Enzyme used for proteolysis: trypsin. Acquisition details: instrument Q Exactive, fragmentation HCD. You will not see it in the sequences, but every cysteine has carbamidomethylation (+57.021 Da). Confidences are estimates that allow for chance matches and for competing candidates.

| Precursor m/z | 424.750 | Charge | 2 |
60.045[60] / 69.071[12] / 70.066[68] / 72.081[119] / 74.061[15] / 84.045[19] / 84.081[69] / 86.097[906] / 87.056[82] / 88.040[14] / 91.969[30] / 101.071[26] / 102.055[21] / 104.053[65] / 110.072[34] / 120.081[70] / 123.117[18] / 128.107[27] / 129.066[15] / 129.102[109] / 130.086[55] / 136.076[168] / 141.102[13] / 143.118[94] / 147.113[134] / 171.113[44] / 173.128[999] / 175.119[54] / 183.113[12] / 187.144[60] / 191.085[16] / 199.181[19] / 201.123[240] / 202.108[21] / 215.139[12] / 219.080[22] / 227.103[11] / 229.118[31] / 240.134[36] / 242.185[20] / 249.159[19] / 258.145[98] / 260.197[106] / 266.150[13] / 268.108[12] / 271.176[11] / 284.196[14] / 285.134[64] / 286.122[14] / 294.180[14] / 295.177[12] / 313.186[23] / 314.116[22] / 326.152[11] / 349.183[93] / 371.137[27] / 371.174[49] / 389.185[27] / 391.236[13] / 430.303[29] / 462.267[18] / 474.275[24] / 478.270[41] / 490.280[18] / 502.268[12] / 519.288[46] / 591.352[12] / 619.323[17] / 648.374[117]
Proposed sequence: SLGLSMLK
Conf.: 99%
Could also be: none close
Modifications: none
Calculated monoisotopic mass: 847.4837 Da
Cleavages seen: 6 of 7
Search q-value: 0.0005
Measured neutral mass: 847.485 Da
Stretches of unproven order: S1-L2
Fragment matches: y1+ 147.113, y2+ 260.197, y3+ 391.236, y4+ 478.270, y5+ 591.352, y6+ 648.374, b2+ 201.123, b3+ 258.145, y1-H2O+ 129.102, y1-NH3+ 130.086, y2-H2O+ 242.185, b2-H2O+ 183.113, b3-H2O+ 240.134, a1+ 60.045, a2+ 173.128, int LG-CO 143.118, int LG 171.113, int SM-CO 191.085, int SM 219.080, int LGL 284.196, int GLSM 389.185, immonium K-NH3 84.081, immonium L/I 86.097, immonium M 104.053